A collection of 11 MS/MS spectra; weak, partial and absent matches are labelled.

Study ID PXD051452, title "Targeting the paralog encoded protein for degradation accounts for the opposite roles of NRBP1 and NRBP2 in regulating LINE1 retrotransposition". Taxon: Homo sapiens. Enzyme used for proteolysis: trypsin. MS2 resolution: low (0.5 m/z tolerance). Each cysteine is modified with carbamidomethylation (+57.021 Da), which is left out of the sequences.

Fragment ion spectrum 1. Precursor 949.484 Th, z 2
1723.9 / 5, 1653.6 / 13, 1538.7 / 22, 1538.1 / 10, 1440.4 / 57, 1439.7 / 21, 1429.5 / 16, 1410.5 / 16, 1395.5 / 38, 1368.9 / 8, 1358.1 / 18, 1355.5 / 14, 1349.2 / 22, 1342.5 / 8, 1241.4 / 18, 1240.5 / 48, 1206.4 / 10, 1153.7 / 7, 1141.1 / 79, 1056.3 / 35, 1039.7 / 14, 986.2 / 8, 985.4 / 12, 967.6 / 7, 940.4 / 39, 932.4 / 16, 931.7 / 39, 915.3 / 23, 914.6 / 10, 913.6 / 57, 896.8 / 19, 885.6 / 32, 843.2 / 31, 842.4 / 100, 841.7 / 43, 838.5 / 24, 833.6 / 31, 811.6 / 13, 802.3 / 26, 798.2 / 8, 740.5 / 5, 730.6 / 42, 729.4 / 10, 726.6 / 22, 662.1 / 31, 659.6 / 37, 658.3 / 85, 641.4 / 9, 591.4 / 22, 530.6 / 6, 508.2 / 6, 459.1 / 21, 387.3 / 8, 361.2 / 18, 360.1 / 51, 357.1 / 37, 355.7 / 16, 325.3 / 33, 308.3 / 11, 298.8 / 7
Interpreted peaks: 360.1 [y3] | 459.1 [y4] | 658.3 [y6] | 729.4 [y7] | 842.4 [y8] | 985.4 [b9] | 1056.3 [b10] | 1240.5 [b12] | 1439.7 [b14] | 1538.7 [b15] | 1723.9 [b17] | 940.4 [parent-H2O²⁺] | 361.2 [y3 isotope] | 843.2 [y8 isotope] | 986.2 [b9 isotope] | 1241.4 [b12 isotope]
Match: NEEDAAE[Methyl]LVALAQAVNAR, outside chance, 30%; or NE[Methyl]EDAAELVALAQAVNAR, outside chance, 25%; or NEE[Methyl]DAAELVALAQAVNAR, outside chance, 25%
The fragments leave the site open.

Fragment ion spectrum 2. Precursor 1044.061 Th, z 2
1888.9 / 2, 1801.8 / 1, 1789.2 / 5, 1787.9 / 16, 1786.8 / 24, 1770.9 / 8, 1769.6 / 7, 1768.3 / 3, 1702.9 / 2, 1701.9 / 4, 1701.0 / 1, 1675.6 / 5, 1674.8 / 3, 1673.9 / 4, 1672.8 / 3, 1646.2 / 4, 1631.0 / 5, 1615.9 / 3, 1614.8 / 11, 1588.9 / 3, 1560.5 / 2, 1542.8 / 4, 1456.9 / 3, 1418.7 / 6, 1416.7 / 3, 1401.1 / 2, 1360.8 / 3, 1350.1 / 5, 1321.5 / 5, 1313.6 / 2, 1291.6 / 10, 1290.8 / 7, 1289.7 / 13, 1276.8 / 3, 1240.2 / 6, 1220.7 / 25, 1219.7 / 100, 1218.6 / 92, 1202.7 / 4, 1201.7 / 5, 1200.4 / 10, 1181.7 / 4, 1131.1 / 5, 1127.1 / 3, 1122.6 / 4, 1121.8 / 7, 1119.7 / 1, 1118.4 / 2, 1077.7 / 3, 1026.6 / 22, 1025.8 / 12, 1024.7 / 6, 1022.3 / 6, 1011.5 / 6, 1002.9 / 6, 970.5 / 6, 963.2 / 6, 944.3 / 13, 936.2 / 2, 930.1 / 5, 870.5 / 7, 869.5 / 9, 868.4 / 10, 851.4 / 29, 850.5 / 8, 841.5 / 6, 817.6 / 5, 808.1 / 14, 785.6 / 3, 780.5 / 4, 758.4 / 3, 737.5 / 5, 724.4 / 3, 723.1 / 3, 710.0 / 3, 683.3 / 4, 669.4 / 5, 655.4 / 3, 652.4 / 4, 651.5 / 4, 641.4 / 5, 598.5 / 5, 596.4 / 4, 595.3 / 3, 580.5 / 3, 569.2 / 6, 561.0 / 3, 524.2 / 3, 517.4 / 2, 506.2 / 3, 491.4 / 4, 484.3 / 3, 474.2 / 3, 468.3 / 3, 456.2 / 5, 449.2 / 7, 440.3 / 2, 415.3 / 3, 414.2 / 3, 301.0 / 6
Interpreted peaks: 301.0 [y3] | 414.2 [y4] | 1025.8 [y11] | 1219.7 [y13] | 1418.7 [y15] | 710.0 [y15²⁺] | 1614.8 [y17] | 808.1 [y17²⁺] | 1701.9 [y18] | 944.3 [y20²⁺] | 669.4 [b7] | 868.4 [b9] | 1360.8 [b15] | 1673.9 [b18] | 1786.8 [b19] | 1201.7 [y13-H2O] | 456.2 [b5-NH3] | 651.5 [b7-H2O] | 780.5 [b8-NH3] | 850.5 [b9-H2O] | 851.4 [b9-NH3] | 1542.8 [b17-H2O] | 641.4 [a7] | 1220.7 [y13 isotope] | 1615.9 [y17 isotope] | 1674.8 [b18 isotope] | 1702.9 [y18 isotope] | 1787.9 [b19 isotope]
Match: AQSVSPVQAPPPGGSAQ[Deamidated]LLPGK, outside chance, 35%; or AQSVSPVQ[Deamidated]APPPGGSAQLLPGK, outside chance, 25%
The fragments leave the site open.

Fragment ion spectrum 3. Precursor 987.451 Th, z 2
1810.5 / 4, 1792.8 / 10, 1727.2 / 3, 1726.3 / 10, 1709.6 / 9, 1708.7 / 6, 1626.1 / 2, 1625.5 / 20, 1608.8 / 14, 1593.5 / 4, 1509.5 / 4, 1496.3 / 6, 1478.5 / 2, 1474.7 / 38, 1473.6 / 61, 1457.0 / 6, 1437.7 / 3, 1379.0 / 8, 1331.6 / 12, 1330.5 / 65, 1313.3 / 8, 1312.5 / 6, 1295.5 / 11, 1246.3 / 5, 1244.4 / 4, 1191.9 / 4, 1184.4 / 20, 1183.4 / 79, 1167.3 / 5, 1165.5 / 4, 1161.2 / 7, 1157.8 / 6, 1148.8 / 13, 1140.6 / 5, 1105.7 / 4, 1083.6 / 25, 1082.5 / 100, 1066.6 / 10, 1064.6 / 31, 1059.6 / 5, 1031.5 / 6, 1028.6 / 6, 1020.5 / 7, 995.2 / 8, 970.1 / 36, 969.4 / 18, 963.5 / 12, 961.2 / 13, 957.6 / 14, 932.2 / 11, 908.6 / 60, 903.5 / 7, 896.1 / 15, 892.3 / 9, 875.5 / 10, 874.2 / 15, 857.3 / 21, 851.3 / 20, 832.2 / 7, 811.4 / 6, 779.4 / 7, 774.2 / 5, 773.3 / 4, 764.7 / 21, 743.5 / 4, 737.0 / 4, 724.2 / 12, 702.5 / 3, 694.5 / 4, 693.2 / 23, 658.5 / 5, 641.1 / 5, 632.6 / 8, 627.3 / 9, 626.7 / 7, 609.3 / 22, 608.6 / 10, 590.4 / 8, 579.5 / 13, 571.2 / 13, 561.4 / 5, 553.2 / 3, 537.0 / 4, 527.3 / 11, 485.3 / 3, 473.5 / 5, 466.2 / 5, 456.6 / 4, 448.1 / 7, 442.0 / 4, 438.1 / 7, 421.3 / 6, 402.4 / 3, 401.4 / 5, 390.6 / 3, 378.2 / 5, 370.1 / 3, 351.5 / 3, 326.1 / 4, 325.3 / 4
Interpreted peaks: 693.2 [y6] | 851.3 [y8] | 908.6 [y9] | 995.2 [y10] | 1082.5 [y11] | 1183.4 [y12] | 1330.5 [y13] | 1473.6 [y14] | 892.3 [b8] | 1066.6 [b10] | 1625.5 [b16] | 1165.5 [y12-H2O] | 1312.5 [y13-H2O] | 370.1 [b4-H2O] | 627.3 [b6-NH3] | 773.3 [b7-H2O] | 774.2 [b7-NH3] | 874.2 [b8-H2O] | 961.2 [b9-H2O] | 1478.5 [b15-H2O] | 1708.7 [b17-H2O] | 1709.6 [b17-NH3] | 1083.6 [y11 isotope] | 1184.4 [y12 isotope] | 1331.6 [y13 isotope] | 1474.7 [y14 isotope]
Match: SENGLE[Methyl]FTSSGSANTETTK, probable, 85%
Monoisotopic mass: 1972.8862 Da | Explained intensity: 51% | Bond coverage: 9 of 18 | Residues whose order the peaks leave open: S1-L5, S12-A13, N14-E16, T17-K19

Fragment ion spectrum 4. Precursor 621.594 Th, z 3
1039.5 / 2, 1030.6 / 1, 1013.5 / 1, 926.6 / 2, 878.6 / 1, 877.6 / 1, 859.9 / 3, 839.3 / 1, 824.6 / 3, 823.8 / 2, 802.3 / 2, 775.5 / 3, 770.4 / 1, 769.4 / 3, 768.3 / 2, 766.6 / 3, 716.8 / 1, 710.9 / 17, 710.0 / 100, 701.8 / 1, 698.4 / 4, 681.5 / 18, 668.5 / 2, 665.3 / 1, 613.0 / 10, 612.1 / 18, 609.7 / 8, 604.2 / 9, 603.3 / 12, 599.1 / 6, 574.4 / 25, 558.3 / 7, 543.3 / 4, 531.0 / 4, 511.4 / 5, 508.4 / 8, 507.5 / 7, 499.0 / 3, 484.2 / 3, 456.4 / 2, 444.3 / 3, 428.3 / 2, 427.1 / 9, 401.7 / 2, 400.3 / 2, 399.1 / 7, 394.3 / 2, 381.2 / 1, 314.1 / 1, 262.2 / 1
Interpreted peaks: 531.0 [y8²⁺] | 574.4 [y9²⁺] | 681.5 [y11²⁺] | 710.0 [y12²⁺] | 766.6 [y13²⁺] | 511.4 [y13³⁺] | 427.1 [b4-H2O] | 484.2 [b5-H2O] | 698.4 [b7-H2O] | 428.3 [b4-H2O isotope]
Match: ESDLGDVSEEHGEW[Dioxidation]NK, probable, 85%
Monoisotopic mass: 1861.7602 Da | Explained intensity: 51% | Bond coverage: 5 of 15 | Residues whose order the peaks leave open: E1-D3, D6-V7, E9-K16

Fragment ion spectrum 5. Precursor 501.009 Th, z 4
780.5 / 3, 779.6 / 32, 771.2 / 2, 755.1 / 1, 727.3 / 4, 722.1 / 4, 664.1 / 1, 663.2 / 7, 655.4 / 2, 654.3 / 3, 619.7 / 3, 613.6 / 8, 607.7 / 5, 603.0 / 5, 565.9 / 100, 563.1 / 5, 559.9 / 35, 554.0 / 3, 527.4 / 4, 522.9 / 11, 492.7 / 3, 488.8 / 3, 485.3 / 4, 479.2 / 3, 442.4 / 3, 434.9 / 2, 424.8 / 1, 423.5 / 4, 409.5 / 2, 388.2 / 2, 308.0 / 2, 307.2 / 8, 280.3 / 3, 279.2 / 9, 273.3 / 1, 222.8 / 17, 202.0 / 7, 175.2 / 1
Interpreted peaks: 222.8 [y3²⁺] | 527.4 [y9²⁺] | 522.9 [y14³⁺] | 565.9 [y15³⁺] | 307.2 [b2] | 722.1 [b13²⁺] | 779.6 [b14²⁺] | 559.9 [y15-H2O³⁺] | 279.2 [a2]
Match: YE[Methyl]ELQSLAGKHGDDLRR, favoured, 80%; or YEE[Methyl]LQSLAGKHGDDLRR, outside chance, 5%
The fragments leave the site open.

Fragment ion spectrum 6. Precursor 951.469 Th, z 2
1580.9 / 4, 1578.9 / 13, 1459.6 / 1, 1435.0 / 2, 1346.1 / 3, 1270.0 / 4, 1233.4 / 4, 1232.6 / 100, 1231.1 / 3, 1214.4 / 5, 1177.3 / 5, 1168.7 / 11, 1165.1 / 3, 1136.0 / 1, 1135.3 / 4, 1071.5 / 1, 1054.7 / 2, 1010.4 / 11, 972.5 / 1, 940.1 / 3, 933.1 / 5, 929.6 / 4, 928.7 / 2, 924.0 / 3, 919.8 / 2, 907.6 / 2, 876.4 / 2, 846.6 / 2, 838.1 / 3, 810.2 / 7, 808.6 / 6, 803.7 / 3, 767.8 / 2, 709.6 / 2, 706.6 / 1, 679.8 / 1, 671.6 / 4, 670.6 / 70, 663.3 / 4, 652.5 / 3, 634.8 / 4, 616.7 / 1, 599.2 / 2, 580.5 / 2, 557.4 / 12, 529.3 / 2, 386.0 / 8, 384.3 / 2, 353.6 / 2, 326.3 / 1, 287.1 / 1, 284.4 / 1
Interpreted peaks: 580.5 [y4] | 810.2 [y6] | 1232.6 [y10] | 808.6 [y14²⁺] | 386.0 [b3] | 557.4 [b5] | 670.6 [b6] | 1580.9 [b14] | 652.5 [b6-H2O] | 846.6 [b8-H2O] | 671.6 [b6 isotope]
Match: [Delta:H(2)C(2)]-LFVGNLPPDITEEEM[Oxidation]R, probable, 90%
Monoisotopic mass: 1900.9241 Da | Explained intensity: 63% | Bond coverage: 7 of 15 | Residues whose order the peaks leave open: L1-F2, G4-N5, P7-I10, T11-E12, M15-R16

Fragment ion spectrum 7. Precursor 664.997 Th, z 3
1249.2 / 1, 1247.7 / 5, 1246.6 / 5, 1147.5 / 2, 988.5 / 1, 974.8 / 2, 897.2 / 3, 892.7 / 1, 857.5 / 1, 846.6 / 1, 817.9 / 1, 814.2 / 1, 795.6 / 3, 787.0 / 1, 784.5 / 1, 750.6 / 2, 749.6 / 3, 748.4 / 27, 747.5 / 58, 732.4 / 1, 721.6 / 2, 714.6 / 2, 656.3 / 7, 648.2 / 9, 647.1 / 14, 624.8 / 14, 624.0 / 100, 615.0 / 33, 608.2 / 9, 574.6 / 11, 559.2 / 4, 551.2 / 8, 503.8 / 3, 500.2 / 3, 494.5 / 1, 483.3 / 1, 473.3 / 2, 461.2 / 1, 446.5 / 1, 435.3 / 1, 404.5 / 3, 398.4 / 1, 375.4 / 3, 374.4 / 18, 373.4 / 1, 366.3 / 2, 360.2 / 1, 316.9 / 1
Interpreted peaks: no ion series assigned
Match: unassigned

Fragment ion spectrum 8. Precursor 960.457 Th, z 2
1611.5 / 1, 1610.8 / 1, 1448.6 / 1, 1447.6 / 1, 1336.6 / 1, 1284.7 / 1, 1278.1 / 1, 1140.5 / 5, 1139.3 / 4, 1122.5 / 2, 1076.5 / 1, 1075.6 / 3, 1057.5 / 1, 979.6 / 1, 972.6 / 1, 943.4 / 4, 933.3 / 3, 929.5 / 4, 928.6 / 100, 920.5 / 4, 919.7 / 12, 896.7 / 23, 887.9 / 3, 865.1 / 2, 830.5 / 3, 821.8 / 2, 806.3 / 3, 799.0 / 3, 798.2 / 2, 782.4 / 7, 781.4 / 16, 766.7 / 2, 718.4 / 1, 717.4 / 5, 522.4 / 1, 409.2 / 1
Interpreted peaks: 409.2 [y3] | 781.4 [y6] | 896.7 [y7] | 830.5 [y14²⁺] | 1139.3 [b10] | 1610.8 [b14] | 1122.5 [b10-NH3] | 782.4 [y6 isotope]
Match: FINM[Dioxidation]NGLMADPM[Oxidation]KVYK, outside chance, 20%; or FINMNGLM[Dioxidation]ADPM[Oxidation]KVYK, outside chance, 20%
The fragments leave the site open.

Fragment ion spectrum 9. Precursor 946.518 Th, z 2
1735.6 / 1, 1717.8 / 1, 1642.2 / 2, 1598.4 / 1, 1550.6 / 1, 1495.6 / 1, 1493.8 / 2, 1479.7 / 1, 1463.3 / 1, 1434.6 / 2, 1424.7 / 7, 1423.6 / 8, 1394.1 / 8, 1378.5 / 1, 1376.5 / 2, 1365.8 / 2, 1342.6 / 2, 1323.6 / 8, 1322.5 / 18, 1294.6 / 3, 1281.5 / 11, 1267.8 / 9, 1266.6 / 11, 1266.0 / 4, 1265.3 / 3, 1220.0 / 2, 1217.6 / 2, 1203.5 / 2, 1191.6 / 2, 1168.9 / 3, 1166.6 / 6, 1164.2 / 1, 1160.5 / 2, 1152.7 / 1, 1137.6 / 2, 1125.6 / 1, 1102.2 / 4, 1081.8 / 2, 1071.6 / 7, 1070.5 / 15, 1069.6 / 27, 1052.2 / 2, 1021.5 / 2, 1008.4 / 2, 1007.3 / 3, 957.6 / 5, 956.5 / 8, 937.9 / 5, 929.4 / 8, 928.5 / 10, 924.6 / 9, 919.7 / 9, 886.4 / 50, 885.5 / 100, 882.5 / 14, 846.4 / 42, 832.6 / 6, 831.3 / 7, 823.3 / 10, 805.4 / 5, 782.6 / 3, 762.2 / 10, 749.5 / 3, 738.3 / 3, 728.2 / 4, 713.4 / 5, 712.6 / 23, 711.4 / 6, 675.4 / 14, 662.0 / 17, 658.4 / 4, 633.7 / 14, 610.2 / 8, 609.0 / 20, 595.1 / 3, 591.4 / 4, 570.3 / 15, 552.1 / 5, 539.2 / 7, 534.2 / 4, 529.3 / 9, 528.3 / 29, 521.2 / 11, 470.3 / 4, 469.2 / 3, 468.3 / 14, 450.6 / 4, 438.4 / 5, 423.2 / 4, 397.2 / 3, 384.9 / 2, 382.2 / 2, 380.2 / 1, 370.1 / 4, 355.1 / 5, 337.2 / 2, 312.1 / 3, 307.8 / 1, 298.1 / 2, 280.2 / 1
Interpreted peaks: 528.3 [y4] | 675.4 [y5] | 885.5 [y7] | 956.5 [y8] | 1069.6 [y9] | 633.7 [y11²⁺] | 662.0 [y12²⁺] | 712.6 [y13²⁺] | 762.2 [y14²⁺] | 882.5 [y16²⁺] | 370.1 [b3] | 469.2 [b4] | 570.3 [b5] | 823.3 [b8] | 1007.3 [b10] | 1717.8 [b16] | 552.1 [b5-H2O] | 609.0 [b6-H2O] | 805.4 [b8-H2O] | 529.3 [y4 isotope] | 610.2 [b6-H2O isotope] | 886.4 [y7 isotope] | 957.6 [y8 isotope] | 1070.5 [y9 isotope]
Match: EEE[Dehydrated]VTGPVIAPLFPQKR, uncertain, 40%; or EE[Dehydrated]EVTGPVIAPLFPQKR, uncertain, 40%; or E[Dehydrated]EEVTGPVIAPLFPQKR, outside chance, 10%
The fragments leave the site open.

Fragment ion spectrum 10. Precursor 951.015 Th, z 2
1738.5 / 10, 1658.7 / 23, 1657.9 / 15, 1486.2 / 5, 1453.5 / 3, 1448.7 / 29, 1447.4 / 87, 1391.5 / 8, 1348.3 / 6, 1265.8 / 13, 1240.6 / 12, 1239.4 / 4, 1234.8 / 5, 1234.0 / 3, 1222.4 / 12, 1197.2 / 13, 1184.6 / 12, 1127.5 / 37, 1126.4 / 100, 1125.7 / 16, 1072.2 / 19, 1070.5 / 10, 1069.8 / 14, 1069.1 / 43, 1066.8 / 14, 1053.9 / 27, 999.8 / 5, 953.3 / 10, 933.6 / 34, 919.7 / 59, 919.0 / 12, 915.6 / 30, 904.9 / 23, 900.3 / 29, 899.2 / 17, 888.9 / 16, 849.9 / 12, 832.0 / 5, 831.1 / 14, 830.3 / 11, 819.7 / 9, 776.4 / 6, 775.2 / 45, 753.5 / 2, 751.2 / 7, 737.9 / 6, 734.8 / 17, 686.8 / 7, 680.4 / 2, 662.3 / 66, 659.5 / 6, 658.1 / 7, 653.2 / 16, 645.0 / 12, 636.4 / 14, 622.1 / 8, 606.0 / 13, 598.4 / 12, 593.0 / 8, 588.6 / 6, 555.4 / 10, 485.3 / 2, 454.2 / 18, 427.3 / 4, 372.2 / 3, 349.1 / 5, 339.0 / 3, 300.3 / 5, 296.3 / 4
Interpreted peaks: 454.2 [y4] | 830.3 [y7] | 1069.1 [y10] | 1126.4 [y11] | 1239.4 [y12] | 662.3 [b5] | 775.2 [b6] | 1348.3 [b12] | 1447.4 [b13] | 1657.9 [b15] | 339.0 [y3-H2O] | 776.4 [b6 isotope] | 1127.5 [y11 isotope]
Match: [Delta:H(2)C(2)]-LFEM[Oxidation]VLGPAAYNVPLPK, probable, 90%
Monoisotopic mass: 1900.0168 Da | Explained intensity: 39% | Bond coverage: 7 of 16 | Residues whose order the peaks leave open: L1-V5, P8-A10, Y11-N12, P14-L15, P16-K17

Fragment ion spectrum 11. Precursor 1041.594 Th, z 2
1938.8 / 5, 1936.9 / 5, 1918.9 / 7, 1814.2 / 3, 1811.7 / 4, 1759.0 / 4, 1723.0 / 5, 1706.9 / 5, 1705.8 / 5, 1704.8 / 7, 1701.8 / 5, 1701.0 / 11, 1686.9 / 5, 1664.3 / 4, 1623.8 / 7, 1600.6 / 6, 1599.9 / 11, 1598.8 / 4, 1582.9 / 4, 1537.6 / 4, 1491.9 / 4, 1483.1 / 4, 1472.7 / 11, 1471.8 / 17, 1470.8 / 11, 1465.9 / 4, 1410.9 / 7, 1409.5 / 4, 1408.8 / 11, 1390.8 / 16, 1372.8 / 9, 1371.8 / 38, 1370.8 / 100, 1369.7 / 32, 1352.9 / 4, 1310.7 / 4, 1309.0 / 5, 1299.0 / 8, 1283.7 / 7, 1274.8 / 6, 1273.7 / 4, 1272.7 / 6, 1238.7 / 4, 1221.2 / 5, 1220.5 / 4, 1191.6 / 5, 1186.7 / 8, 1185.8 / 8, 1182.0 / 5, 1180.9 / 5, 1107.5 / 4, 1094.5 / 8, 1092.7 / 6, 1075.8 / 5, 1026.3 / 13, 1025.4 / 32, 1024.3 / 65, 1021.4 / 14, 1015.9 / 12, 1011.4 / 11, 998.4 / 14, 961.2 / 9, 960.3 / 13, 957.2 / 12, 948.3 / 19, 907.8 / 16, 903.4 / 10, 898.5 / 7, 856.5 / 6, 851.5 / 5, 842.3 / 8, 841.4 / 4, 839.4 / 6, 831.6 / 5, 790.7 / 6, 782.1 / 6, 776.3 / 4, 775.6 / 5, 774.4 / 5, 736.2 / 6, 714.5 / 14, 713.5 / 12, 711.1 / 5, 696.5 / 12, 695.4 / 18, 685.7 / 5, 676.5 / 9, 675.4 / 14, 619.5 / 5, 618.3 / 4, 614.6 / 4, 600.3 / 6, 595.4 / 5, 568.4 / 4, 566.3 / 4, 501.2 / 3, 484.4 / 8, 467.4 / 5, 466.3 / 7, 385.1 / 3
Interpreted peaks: no ion series assigned
Match: no peptide assigned